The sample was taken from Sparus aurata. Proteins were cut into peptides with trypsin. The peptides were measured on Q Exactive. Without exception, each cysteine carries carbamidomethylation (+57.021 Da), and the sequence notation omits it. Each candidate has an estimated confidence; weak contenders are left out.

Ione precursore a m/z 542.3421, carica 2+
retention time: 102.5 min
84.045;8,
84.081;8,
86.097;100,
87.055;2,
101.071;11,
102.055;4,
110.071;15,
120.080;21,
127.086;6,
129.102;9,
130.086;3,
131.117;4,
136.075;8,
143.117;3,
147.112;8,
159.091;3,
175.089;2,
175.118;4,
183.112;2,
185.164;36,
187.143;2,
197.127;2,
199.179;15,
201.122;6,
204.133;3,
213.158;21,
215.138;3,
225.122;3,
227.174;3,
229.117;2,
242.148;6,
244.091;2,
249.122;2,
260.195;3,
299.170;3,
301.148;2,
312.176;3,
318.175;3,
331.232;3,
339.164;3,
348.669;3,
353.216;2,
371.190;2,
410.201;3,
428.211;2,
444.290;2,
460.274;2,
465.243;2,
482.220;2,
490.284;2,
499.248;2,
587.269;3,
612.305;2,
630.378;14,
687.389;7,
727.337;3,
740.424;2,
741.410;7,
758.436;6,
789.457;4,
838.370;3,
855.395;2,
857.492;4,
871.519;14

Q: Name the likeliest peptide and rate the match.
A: LVIQGLEALK (prob. 99%)

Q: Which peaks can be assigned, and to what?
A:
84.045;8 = imm E-H2O,
84.081;8 = imm K-NH3,
86.097;100 = imm L/I,
87.055;2 = unknown,
101.071;11 = imm Q,
102.055;4 = imm E,
110.071;15 = unknown,
120.080;21 = unknown,
127.086;6 = unknown,
129.102;9 = y1-H2O,
130.086;3 = y1-NH3,
131.117;4 = unknown,
136.075;8 = unknown,
143.117;3 = unknown,
147.112;8 = y1,
159.091;3 = unknown,
175.089;2 = unknown,
175.118;4 = unknown,
183.112;2 = unknown,
185.164;36 = a2,
187.143;2 = unknown,
197.127;2 = unknown,
199.179;15 = unknown,
201.122;6 = unknown,
204.133;3 = unknown,
213.158;21 = b2,
215.138;3 = unknown,
225.122;3 = unknown,
227.174;3 = unknown,
229.117;2 = unknown,
242.148;6 = int(IQ),
244.091;2 = unknown,
249.122;2 = unknown,
260.195;3 = y2,
299.170;3 = int(IQG),
301.148;2 = unknown,
312.176;3 = unknown,
318.175;3 = unknown,
331.232;3 = y3,
339.164;3 = unknown,
348.669;3 = unknown,
353.216;2 = unknown,
371.190;2 = int(GLEA),
410.201;3 = unknown,
428.211;2 = int(QGLE),
444.290;2 = unknown,
460.274;2 = y4,
465.243;2 = unknown,
482.220;2 = unknown,
490.284;2 = unknown,
499.248;2 = unknown,
587.269;3 = unknown,
612.305;2 = unknown,
630.378;14 = y6,
687.389;7 = unknown,
727.337;3 = unknown,
740.424;2 = y7-H2O,
741.410;7 = y7-NH3,
758.436;6 = y7,
789.457;4 = unknown,
838.370;3 = unknown,
855.395;2 = unknown,
857.492;4 = unknown,
871.519;14 = y8

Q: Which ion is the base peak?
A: The ion imm L/I gives the peak at m/z 86.097; it corresponds to the immonium ion of leucine or isoleucine.

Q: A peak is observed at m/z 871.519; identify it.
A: The ion y8 accounts for m/z 871.519: the last 8 residues (IQGLEALK), charge 1+.

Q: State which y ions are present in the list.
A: y1, y2, y3, y4, y6, y7 and y8.

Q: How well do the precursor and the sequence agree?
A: Expected m/z 542.3422; deviation -0.3 ppm.